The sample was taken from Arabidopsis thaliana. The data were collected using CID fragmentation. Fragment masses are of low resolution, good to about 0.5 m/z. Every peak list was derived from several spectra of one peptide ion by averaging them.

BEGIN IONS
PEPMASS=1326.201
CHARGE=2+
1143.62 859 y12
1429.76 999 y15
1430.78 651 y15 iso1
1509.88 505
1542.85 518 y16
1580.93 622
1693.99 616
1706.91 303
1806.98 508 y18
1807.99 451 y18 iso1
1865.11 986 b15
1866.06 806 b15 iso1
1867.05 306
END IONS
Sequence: (itraq8)-VQLAETYLSQAALGDANADAIGR
Confidence: tentative